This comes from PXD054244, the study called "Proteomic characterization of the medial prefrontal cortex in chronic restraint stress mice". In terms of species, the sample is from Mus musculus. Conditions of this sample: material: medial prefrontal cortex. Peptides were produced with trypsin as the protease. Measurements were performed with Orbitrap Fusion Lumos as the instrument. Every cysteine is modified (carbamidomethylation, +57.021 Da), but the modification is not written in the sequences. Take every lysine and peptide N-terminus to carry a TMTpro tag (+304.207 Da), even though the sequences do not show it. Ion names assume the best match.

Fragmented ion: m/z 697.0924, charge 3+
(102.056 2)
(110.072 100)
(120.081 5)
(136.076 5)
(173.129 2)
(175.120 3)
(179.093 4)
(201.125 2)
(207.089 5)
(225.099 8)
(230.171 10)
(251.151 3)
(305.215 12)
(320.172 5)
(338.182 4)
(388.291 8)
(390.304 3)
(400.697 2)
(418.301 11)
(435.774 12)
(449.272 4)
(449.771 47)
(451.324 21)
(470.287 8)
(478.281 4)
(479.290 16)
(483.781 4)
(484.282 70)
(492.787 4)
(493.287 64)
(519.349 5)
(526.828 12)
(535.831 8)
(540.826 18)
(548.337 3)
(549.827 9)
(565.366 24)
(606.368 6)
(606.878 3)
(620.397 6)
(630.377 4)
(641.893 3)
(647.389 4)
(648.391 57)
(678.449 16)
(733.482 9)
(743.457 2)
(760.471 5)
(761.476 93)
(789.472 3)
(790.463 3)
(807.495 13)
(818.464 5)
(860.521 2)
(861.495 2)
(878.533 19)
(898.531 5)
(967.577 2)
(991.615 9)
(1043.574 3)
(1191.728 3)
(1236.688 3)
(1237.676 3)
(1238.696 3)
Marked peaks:
- y1, 451.324
- y2, 565.366
- y3, 678.449
- y4, 807.495
- y5, 878.533
- y6, 991.615
- y8, 1191.728
- b1, 418.301
- b2, 519.349
- b3, 648.391
- b4, 761.476
- b5, 898.531
- b5 2+, 449.771
- b6 2+, 493.287
- b7 2+, 549.827
- b8 2+, 606.368
- b9 2+, 641.893
- y2-NH3, 548.337
- y4-H2O, 789.472
- y4-NH3, 790.463
- y5-H2O, 860.521
- y5-NH3, 861.495
- b3-H2O, 630.377
- b4-H2O, 743.457
- b6-H2O 2+, 484.282
- b7-H2O 2+, 540.826
- a1, 390.304
- a3, 620.397
- a4, 733.482
- internal SI-CO, 173.129
- internal SI, 201.125
- internal HS-H2O, 207.089
- internal HS, 225.099
- internal LH, 251.151
- internal LHS-H2O, 320.172
- internal LHS, 338.182
- E immonium, 102.056
- H immonium, 110.072
- cleaved tag, 305.215
Call: ITELHSIIAELNK (confidence 99%)
Modified residues: only the fixed ones
Elemental formula: C82[13C]14H163N19[15N]4O27
Monoisotopic mass: 2088.2440 Da
Mass error: +5.4 ppm
Bond coverage: 12 of 12
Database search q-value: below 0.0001
Source protein: Mutated in colorectal cancers (Mcc, E9PWI3)
Residues: 257-269
Taxon: Mus musculus